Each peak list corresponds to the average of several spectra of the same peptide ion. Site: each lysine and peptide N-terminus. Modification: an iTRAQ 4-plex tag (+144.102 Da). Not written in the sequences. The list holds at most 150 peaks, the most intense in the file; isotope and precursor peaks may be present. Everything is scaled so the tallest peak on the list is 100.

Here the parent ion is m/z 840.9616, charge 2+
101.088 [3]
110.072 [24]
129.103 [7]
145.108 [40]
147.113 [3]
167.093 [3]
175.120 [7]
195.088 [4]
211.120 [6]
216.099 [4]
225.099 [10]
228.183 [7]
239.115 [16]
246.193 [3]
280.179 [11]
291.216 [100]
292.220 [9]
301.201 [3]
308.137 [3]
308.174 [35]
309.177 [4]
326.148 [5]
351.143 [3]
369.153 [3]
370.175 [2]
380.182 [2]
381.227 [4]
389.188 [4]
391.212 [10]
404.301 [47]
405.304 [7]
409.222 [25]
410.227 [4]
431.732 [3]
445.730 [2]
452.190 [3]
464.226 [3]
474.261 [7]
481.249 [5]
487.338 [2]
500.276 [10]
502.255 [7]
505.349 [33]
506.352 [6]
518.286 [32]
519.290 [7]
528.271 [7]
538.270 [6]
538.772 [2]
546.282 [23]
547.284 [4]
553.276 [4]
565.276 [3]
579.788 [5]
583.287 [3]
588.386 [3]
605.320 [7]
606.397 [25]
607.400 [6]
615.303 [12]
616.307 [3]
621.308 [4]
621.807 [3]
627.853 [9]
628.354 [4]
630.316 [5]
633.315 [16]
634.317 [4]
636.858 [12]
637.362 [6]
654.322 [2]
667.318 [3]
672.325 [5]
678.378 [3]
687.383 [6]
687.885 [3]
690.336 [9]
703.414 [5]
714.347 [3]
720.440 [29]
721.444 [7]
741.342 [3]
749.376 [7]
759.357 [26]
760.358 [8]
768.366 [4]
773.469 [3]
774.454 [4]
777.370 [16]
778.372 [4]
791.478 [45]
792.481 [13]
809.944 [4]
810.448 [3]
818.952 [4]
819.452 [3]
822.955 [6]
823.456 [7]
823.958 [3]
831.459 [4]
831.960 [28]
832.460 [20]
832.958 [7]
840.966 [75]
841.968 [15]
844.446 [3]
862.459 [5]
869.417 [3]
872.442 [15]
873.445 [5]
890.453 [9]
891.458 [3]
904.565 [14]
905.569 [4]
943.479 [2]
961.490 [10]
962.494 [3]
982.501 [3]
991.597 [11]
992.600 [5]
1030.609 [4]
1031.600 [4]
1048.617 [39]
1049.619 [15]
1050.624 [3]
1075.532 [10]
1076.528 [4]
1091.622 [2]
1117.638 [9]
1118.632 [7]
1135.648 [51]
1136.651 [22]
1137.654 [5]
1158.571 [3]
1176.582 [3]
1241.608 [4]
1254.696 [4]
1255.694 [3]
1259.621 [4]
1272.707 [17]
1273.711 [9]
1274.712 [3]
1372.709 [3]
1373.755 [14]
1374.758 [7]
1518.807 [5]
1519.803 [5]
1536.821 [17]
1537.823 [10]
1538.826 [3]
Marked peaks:
110.072	imm(H)
145.108	cleaved tag
211.120	int(TH-CO)
216.099	int(NT)
225.099	int(HS)
239.115	int(TH)
280.179	a1
291.216	y1
292.220	y1 isotope
308.137	int(THS-H2O)
308.174	b1
309.177	b1 isotope
326.148	int(THS)
369.153	int(HSGS)
380.182	b6-H2O++
381.227	a2
389.188	b6++
391.212	b2-H2O
404.301	y2
405.304	y2 isotope
409.222	b2
410.227	b2 isotope
445.730	b7++
481.249	b8++
487.338	y3-H2O
505.349	y3
506.352	y3 isotope
518.286	a3
519.290	a3 isotope
528.271	b3-H2O
538.270	b9++
538.772	b9++ isotope
546.282	b3
547.284	b3 isotope
579.788	b10-H2O++
588.386	y4-H2O
605.320	a4
606.397	y4
607.400	y4 isotope
615.303	b4-H2O
616.307	b4-H2O isotope
627.853	y11-H2O++
628.354	y11-H2O++ isotope
630.316	b11-H2O++
633.315	b4
634.317	b4 isotope
636.858	y11++
637.362	y11++ isotope
672.325	b5-H2O
678.378	y12-H2O++
687.383	y12++
687.885	y12++ isotope
690.336	b5
703.414	y5-NH3
720.440	y5
721.444	y5 isotope
749.376	a6
759.357	b6-H2O
760.358	b6-H2O isotope
773.469	y6-H2O
774.454	y6-NH3
777.370	b6
778.372	b6 isotope
791.478	y6
792.481	y6 isotope
831.960	precursor-H2O++
832.460	precursor-H2O++ isotope
832.958	precursor-H2O++ 2nd isotope
840.966	precursor++
862.459	a7
872.442	b7-H2O
873.445	b7-H2O isotope
890.453	b7
891.458	b7 isotope
904.565	y7
905.569	y7 isotope
943.479	b8-H2O
961.490	b8
962.494	b8 isotope
991.597	y8
992.600	y8 isotope
1030.609	y9-H2O
1031.600	y9-H2O isotope
1048.617	y9
1049.619	y9 isotope
1050.624	y9 2nd isotope
1075.532	b9
1076.528	b9 isotope
1117.638	y10-H2O
1118.632	y10-H2O isotope
1135.648	y10
1136.651	y10 isotope
1137.654	y10 2nd isotope
1158.571	b10-H2O
1176.582	b10
1254.696	y11-H2O
1255.694	y11-H2O isotope
1259.621	b11-H2O
1272.707	y11
1273.711	y11 isotope
1274.712	y11 2nd isotope
1372.709	b12-H2O
1373.755	y12
1374.758	y12 isotope
First choice: YTHSGSIANTTLK
How sure: 99%
PTMs: only the fixed ones
Theoretical neutral mass: 1679.9086 Da

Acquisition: Sampled organism(s): Plasmodium falciparum. Spectra were acquired by HCD fragmentation.